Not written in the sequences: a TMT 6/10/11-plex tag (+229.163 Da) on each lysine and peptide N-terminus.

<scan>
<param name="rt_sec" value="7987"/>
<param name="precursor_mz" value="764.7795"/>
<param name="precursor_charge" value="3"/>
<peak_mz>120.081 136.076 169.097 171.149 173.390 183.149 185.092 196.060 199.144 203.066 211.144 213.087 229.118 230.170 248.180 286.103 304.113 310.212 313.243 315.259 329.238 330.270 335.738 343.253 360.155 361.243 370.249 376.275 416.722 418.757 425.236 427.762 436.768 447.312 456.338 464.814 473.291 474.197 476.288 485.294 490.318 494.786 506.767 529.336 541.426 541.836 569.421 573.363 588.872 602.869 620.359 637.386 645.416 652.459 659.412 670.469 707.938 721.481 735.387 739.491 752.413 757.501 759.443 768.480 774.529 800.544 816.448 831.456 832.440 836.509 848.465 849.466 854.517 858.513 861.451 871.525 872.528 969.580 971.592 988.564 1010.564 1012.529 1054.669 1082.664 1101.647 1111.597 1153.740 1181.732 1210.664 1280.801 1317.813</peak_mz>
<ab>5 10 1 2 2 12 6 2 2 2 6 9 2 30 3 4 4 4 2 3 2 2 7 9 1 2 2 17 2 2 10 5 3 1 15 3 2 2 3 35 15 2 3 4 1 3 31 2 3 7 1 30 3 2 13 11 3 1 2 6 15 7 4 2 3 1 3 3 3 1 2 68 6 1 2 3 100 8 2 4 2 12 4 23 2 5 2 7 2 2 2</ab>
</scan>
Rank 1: ILITSDPIVVYPDFNK
Confidence: very high, 99%
Mods: only the fixed ones
Mass error: -0.7 ppm
Share of listed intensity explained: 77%
Bonds covered: 15 of 15
Protein: RNA-directed DNA polymerase (pol, Q9NHF7)
Residues the ladder does not order: none
Annotated peaks: 872.528 = b6, 849.466 = y5, 569.421 = b3, 637.386 = y3, 230.170 = cleaved tag, 1082.664 = b8, 376.275 = y1, 752.413 = y4, 456.338 = b2, 490.318 = y2, 183.149 = int PI-CO, 1012.529 = y6, 670.469 = b4, 136.076 = immonium Y, 425.236 = y5++, 343.253 = b1, 213.087 = int DP, 969.580 = b7, 757.501 = b5, 1181.732 = b9, 211.144 = int PI, 854.517 = b6-H2O, 185.092 = int DP-CO, 739.491 = b5-H2O, 120.081 = immonium F, 1111.597 = y7, 286.103 = int TSD-H2O, 310.212 = int PIV, 1054.669 = a8, 304.113 = int TSD, 315.259 = a1, 831.456 = y5-H2O, 506.767 = y6++, 832.440 = y5-NH3, 652.459 = b4-H2O, 735.387 = y4-NH3, 1210.664 = y8, 199.144 = int VV, 171.149 = int VV-CO, 1280.801 = b10, 203.066 = int SD, 1153.740 = a9, 416.722 = y5-NH3++, 474.197 = int PDFN, 473.291 = y2-NH3, 360.155 = int PDF, 620.359 = y3-NH3, 541.426 = a3

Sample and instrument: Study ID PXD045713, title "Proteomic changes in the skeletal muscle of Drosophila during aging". Biological source: Drosophila melanogaster. Sample details: run type: fraction series; strain: w1118; material: thorax (skeletal muscle), male; mixed conditions: age 1 week and 8 weeks; fraction: 8. The digestion used trypsin. Setup: Orbitrap Fusion, HCD.